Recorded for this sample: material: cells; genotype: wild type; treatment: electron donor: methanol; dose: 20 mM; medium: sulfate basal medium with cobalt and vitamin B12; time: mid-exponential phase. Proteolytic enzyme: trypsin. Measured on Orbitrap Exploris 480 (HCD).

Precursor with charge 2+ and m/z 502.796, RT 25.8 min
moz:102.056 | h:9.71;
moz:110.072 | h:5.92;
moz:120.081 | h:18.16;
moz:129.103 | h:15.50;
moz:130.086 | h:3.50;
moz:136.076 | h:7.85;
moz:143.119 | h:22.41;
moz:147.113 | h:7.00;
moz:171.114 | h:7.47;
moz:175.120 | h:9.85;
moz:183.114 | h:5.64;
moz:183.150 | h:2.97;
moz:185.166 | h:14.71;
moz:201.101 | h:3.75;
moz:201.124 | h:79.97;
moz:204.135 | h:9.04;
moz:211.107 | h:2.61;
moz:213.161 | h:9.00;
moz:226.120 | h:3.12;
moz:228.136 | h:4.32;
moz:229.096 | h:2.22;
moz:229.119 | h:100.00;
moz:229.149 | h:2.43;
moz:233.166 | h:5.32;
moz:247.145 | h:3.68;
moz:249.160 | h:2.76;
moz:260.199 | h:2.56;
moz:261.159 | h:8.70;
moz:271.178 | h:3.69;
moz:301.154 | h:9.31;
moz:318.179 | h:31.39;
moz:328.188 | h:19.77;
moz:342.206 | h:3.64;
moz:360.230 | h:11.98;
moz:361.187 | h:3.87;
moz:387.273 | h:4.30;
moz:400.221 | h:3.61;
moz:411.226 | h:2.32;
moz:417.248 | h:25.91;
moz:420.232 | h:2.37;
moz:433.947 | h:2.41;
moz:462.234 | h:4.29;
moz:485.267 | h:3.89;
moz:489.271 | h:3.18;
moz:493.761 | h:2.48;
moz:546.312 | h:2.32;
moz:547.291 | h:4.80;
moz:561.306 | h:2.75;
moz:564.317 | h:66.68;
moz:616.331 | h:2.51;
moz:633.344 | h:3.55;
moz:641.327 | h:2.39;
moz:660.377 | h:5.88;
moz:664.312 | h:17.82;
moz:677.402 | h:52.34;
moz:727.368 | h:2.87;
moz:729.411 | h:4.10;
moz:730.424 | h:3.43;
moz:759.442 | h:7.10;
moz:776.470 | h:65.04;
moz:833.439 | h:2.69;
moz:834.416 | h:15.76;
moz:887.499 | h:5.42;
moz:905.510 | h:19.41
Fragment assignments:
147.113	y1 +K
204.135	y2 +G
318.179	y3 +N
417.248	y4 +V
564.317	y5 +F
677.402	y6 +I
776.470	y7 +V
905.510	y8 +E
229.119	b2 +VE
328.188	b3 +V
129.103	y1-H2O
130.086	y1-NH3
301.154	y3-NH3
400.221	y4-NH3
547.291	y5-NH3
660.377	y6-NH3
759.442	y7-NH3
887.499	y8-H2O
211.107	b2-H2O
201.124	a2
185.166	internal VI-CO
213.161	internal VI
233.166	internal IF-CO
247.145	internal FV
261.159	internal IF
342.206	internal EVI
360.230	internal VIF
361.187	internal FVN
489.271	internal EVIF
102.056	imm E
120.081	imm F
Potential peptides:
#1 VEVIFVNGK	99%
Modified residues: none; Elemental formula: C47H77N11O13; Intensity explained: 79%; Bonds covered: 8 of 8; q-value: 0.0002; Protein match: Thiamine S protein (C3Y92_00785, A0A4P6HFC4); Protein positions: 50-58; Neutral mass: 1003.577 Da; Order not fixed by the main ion series: none